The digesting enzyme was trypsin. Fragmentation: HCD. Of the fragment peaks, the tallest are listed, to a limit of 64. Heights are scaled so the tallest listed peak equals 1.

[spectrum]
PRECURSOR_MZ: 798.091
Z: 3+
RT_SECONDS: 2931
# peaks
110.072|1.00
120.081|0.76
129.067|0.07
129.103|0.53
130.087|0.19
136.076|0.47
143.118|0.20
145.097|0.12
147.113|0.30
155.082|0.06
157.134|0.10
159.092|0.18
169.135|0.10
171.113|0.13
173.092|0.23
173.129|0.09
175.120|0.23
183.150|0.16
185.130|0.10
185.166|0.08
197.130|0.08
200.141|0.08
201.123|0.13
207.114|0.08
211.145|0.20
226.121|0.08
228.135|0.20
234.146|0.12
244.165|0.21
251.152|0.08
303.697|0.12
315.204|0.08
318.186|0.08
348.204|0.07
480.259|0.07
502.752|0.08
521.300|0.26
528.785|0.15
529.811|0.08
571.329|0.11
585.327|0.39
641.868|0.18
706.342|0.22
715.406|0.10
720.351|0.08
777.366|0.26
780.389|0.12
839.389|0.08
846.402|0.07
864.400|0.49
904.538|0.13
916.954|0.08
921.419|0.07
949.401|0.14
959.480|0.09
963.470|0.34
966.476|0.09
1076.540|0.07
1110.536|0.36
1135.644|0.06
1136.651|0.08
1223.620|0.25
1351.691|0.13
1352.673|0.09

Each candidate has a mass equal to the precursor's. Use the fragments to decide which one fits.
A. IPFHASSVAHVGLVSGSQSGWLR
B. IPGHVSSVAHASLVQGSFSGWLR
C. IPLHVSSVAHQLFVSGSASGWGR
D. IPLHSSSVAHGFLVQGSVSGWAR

C, peptide IPLHVSSVAHQLFVSGSASGWGR. b and y ions matched in the spectrum: 3 for A, 3 for B, 16 for C and 3 for D.

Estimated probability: 99%
Annotation: {"175.120": "y1", "720.351": "y7", "777.366": "y8", "864.400": "y9", "963.470": "y10", "1110.536": "y11", "1223.620": "y12", "1351.691": "y13", "780.389": "y15++", "916.954": "y18++", "211.145": "b2", "904.538": "b9", "521.300": "b10++", "585.327": "b11++", "641.868": "b12++", "715.406": "b13++", "846.402": "y9-H2O", "183.150": "a2", "143.118": "internal-VA-CO", "171.113": "internal-VA", "251.152": "internal-LH", "348.204": "internal-PLH", "110.072": "imm H", "120.081": "imm F", "159.092": "imm W"}